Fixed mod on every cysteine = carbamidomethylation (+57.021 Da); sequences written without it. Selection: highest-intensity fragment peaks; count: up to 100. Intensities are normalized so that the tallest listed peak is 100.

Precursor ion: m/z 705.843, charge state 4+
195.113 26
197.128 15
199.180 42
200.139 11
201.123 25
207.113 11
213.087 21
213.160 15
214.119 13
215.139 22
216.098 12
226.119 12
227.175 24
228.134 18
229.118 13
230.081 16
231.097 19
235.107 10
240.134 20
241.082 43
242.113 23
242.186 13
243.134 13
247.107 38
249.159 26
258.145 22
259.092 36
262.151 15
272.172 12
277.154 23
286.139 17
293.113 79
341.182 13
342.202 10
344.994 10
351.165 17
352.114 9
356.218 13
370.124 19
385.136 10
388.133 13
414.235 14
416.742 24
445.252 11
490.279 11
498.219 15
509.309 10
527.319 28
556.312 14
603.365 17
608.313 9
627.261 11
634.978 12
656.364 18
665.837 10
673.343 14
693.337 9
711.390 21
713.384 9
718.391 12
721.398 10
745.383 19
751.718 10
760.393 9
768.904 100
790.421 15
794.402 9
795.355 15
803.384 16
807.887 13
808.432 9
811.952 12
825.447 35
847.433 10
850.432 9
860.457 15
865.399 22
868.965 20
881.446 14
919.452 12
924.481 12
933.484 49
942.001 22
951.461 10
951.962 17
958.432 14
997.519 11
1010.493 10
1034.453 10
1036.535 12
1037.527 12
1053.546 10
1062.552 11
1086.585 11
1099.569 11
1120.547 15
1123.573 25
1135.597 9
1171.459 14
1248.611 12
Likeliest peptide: N(+0.98)GIKIEGLERPVNDISEKEEEEEY
Chance of being right: 0.95
PTMs: deamidation on N1; Molecular formula: C120H190N30O48; Matched intensity: 31%; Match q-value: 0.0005; Taxon: Roseburia intestinalis; Order taken from the database: N1-I3, L8-R10, P11-N13, E22-Y24
Peak annotations: a3 (258.145); b3 (286.139); y2-H2O (293.113); int EEE-H2O (370.124); int EEE (388.133); b4 (414.235); b5-H2O (509.309); b5 (527.319); b10 2+ (556.312); b6 (656.364); b13 2+ (711.390); b7 (713.384); b14-NH3 2+ (760.393); b14 2+ (768.904); b21 3+ (794.402); b15 2+ (825.447); b16-NH3 2+ (860.457); b16 2+ (868.965); b17-H2O 2+ (924.481); b17 2+ (933.484); b18 2+ (997.519); b19-NH3 2+ (1053.546); y9 (1171.459)

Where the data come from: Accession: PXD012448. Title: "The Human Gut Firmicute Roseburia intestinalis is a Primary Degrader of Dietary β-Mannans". Taxon: Roseburia intestinalis L1-82. Mid-exponential cultures; bead-beating lysis, TCA precipitation, SDS-PAGE cut into five slices, in-gel tryptic digestion, C18 ZipTip desalting; nanoLC-MS/MS on Q Exactive; MaxQuant label-free quantification. Conditions of this sample: strain: L1-82; genome: PRJNA30005; medium: YCFA with 0.5% glucose; time: mid-exponential phase. Digest: trypsin. For these measurements the instrument was Q Exactive and fragmentation was done by HCD.